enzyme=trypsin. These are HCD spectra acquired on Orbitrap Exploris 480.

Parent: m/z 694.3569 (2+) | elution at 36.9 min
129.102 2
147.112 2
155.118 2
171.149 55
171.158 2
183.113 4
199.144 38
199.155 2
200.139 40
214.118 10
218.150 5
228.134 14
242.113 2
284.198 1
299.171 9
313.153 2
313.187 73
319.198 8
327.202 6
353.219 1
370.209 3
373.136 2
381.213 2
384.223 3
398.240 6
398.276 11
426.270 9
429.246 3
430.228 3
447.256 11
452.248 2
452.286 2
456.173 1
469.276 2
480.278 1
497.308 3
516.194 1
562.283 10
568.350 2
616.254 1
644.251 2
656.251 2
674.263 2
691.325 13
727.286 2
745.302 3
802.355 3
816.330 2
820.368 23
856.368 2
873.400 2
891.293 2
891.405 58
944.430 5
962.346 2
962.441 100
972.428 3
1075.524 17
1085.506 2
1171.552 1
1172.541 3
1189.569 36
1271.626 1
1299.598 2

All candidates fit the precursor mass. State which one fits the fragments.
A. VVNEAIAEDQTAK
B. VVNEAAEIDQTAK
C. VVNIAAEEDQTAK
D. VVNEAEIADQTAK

Pick C, VVNIAAEEDQTAK. Totals of matched b and y ions: 10 for A, 9 for B, 16 for C and 9 for D.

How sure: 0.99
Peaks accounted for: 962.441 is y9; 313.187 is b3; 891.405 is y8; 171.149 is a2; 200.139 is y2-H2O; 199.144 is b2; 1189.569 is y11; 820.368 is y7; 1075.524 is y10; 228.134 is internal NI; 691.325 is y6; 398.276 is a4; 447.256 is y4; 214.118 is internal VN; 562.283 is y5; 299.171 is internal NIA; 426.270 is b4; 319.198 is y3; 398.240 is internal VNIA; 327.202 is internal VNI; 218.150 is y2; 944.430 is y9-H2O; 497.308 is b5; 802.355 is y7-H2O; 1172.541 is y11-NH3; 429.246 is y4-H2O; 370.209 is internal NIAA; 430.228 is y4-NH3; 568.350 is b6; 873.400 is y8-H2O; 129.102 is y1-H2O; 147.112 is y1; 373.136 is internal EDQ; 1171.552 is y11-H2O; 480.278 is b5-NH3